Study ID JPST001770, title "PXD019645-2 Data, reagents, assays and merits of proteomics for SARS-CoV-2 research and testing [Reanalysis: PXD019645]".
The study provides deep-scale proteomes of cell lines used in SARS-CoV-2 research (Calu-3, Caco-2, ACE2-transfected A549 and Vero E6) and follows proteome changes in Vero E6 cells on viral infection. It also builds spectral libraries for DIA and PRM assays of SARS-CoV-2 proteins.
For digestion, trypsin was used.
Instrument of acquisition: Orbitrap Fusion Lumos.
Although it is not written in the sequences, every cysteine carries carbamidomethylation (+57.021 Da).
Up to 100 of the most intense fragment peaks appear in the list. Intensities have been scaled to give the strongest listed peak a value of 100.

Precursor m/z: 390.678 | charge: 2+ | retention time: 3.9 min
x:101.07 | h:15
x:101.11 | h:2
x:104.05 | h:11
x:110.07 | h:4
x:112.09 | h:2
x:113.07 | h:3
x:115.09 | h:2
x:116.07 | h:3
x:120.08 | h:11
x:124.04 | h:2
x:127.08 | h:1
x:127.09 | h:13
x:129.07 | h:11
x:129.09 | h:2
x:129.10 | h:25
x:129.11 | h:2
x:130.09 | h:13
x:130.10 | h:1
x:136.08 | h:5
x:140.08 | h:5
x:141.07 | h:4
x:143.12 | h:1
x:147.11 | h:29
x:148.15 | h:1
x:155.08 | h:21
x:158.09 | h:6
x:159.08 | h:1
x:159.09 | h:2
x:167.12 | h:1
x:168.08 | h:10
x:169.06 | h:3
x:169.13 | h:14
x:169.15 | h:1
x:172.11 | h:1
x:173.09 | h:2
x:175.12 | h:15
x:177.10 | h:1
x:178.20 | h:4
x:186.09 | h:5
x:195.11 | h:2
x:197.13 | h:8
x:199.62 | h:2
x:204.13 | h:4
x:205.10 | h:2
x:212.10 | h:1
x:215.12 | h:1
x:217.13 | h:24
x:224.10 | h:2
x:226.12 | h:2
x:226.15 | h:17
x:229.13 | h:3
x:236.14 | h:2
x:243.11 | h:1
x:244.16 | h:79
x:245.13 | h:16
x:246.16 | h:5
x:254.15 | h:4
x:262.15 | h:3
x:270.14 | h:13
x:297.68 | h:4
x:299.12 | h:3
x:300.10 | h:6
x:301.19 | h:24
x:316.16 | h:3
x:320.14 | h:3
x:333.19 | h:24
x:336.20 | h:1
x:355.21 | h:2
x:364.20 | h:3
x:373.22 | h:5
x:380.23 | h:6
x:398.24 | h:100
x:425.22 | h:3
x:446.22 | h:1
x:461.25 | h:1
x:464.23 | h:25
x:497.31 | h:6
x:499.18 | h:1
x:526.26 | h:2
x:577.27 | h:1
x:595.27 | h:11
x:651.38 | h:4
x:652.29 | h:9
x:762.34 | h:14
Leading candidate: QGMMSAR - 0.99
Modified residues: none; Theoretical neutral mass: 779.3418 Da; Explained intensity: 22%; Bonds covered: 6 of 6; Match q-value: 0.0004
Interpreted peaks:
  175.12 y1
  246.16 y2
  333.19 y3
  464.23 y4
  595.27 y5
  652.29 y6
  186.09 b2
  229.13 y2-NH3
  316.16 y3-NH3
  446.22 y4-H2O
  224.10 y4-NH3^2+
  168.08 b2-H2O
  169.06 b2-NH3
  299.12 b3-H2O
  300.10 b3-NH3
  101.07 a1
  158.09 a2
  104.05 Imm-M
  112.09 Imm-R-NH3
  129.11 Imm-R